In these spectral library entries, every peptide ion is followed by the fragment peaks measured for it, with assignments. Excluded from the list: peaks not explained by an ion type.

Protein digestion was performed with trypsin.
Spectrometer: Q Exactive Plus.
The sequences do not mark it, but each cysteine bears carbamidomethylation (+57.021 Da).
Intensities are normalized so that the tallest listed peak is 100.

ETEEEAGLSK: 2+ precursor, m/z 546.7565
84.045/33 <Imm-E-H2O>
84.081/18 <Imm-K-NH3>
86.097/23 <Imm-L/I>
101.071/2 <int AG-CO>
101.108/2 <Imm-K>
102.055/88 <a1>
129.066/2 <int AG>
129.103/30 <y1-H2O>
130.086/12 <y1-NH3>
147.113/27 <y1>
173.092/2 <int EA-CO>
183.113/6 <int LS-H2O>
201.087/2 <int EA>
201.124/16 <int LS>
203.103/31 <a2>
213.087/52 <b2-H2O>
216.135/12 <y2-H2O>
231.097/23 <b2>
234.145/100 <y2>
241.082/33 <int EE-H2O>
258.109/2 <int EAG>
258.144/8 <int GLS>
259.092/31 <int EE>
329.182/2 <int AGLS>
342.130/23 <b3-H2O>
347.228/8 <y3>
360.139/5 <b3>
370.124/10 <int EEE-H2O>
371.196/2 <int EAGL>
387.153/5 <int EEAG>
388.136/4 <int EEE>
404.251/47 <y4>
422.706/5 <y8-H2O²⁺>
471.172/12 <b4-H2O>
473.230/2 <y9-H2O²⁺>
475.288/59 <y5>
586.321/16 <y6-H2O>
600.219/5 <b5-H2O>
604.331/54 <y6>
715.364/20 <y7-H2O>
728.269/2 <b7-H2O>
733.373/56 <y7>
844.407/17 <y8-H2O>
862.416/39 <y8>
963.456/4 <y9>
Assignment confidence: high

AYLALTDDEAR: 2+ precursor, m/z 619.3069
86.097/48 <Imm-L/I>
136.075/48 <Imm-Y>
157.108/1 <y1-H2O>
157.133/10 <int LA-CO>
175.119/9 <y1>
185.128/15 <int LA>
207.112/77 <a2>
215.139/4 <int LT>
235.107/100 <b2>
246.155/12 <y2>
249.160/7 <int YL-CO>
277.154/5 <int YL>
298.211/5 <int LAL>
330.179/1 <b3-H2O>
348.191/57 <b3>
375.197/13 <y3>
391.231/4 <a4>
401.187/2 <y7-H2O²⁺>
410.194/2 <y7²⁺>
419.228/19 <b4>
436.708/1 <y8-H2O²⁺>
490.224/16 <y4>
493.247/2 <y9-H2O²⁺>
605.252/20 <y5>
706.299/78 <y6>
801.374/2 <y7-H2O>
819.382/75 <y7>
872.416/5 <y8-H2O>
890.419/83 <y8>
985.491/2 <y9-H2O>
1003.502/44 <y9>
Assignment confidence: high